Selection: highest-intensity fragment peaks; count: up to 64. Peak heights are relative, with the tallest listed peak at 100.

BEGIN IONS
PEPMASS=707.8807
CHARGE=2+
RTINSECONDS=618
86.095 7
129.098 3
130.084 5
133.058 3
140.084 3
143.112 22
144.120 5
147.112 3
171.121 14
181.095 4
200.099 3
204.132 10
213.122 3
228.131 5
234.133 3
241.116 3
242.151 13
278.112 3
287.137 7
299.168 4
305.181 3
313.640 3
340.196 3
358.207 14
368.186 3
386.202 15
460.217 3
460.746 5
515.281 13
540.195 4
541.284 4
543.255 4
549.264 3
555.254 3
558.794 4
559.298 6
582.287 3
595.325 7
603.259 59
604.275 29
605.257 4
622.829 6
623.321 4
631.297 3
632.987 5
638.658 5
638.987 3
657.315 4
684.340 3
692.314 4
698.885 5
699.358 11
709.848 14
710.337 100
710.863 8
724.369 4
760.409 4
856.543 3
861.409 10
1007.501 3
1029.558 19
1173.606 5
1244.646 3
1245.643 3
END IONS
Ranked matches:
* AVAGSPTAQEVVTGK (confident, 99%)
Modifications: none | Formula: C60H103N17O22 | Monoisotopic mass: 1413.7464 Da | Bonds covered: 8 of 14 | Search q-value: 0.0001 | Protein: 5,6,7,8-tetrahydromethanopterin hydro-lyase (fae2, G4T2R0) | Measured neutral mass: 1413.747 Da
Peak identities:
* 147.112 = y1
* 204.132 = y2
* 305.181 = y3
* 760.409 = y7
* 1029.558 = y10
* 515.281 = y10^2
* 558.794 = y11^2
* 1173.606 = y12
* 1244.646 = y13
* 622.829 = y13^2
* 242.151 = b3
* 299.168 = b4
* 386.202 = b5
* 130.084 = y1-17
* 368.186 = b5-18
* 358.207 = a5
* 698.885 = precursor-18^2
* 699.358 = precursor-17^2
* 228.131 = int. VAG
* 559.298 = y11^2 M+1
* 1245.643 = y13 M+1

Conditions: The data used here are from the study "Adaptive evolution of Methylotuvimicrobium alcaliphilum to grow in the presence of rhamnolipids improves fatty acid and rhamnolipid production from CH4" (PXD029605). The material is from Methylotuvimicrobium alcaliphilum 20Z. Batch cultures in 10 ml Pi medium (3% NaCl) under methane:air at 30°C; cells harvested at 24 and 48 h, stored at −80°C; whole-proteome digestion and LC-MS/MS per published protocol; label-free NSAF quantification. Protein cleavage by trypsin. Instrument = 6550 iFunnel Q-TOF LC/MS.